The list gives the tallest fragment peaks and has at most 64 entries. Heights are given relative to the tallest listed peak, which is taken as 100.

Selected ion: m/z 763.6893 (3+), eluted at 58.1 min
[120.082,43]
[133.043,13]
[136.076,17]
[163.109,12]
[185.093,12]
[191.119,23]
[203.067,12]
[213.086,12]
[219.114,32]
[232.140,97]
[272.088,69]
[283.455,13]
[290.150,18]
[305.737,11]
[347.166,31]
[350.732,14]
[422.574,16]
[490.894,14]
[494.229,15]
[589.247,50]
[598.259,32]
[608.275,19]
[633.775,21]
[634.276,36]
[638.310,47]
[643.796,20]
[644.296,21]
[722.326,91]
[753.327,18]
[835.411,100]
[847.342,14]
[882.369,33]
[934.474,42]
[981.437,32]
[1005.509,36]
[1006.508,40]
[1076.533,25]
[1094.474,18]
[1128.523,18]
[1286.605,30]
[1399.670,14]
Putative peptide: FAANGNYGSETTAAVINNFN[+0.9840]GR
Chance of being right: 0.99
PTMs: deamidation on N20
Molecular formula: C98H145N29O35
Mass error: +0.1 ppm
Intensity explained: 55%
Cleavages seen: 12 of 21
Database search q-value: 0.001
Measured neutral mass: 2288.046 Da
Fragment matches: 835.411 = y7; 232.140 = y2; 722.326 = y6; 120.082 = F immonium; 934.474 = y8; 1006.508 = y9 iso1; 1005.509 = y9; 882.369 = b9; 219.114 = b2; 347.166 = y3; 1076.533 = y10; 191.119 = a2; 608.275 = y5; 1094.474 = b11-18; 290.150 = b3; 136.076 = Y immonium; 494.229 = y4

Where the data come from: Organisms in this study: Lathyrus oleraceus and Aspergillus oryzae RIB40. Experimental condition: material: aqueous extract of colonized pea; time: 7 days; medium: whole yellow pea (solid-state fermentation). Digested with trypsin. The mass spectrometer used for acquisition was Orbitrap Exploris 480.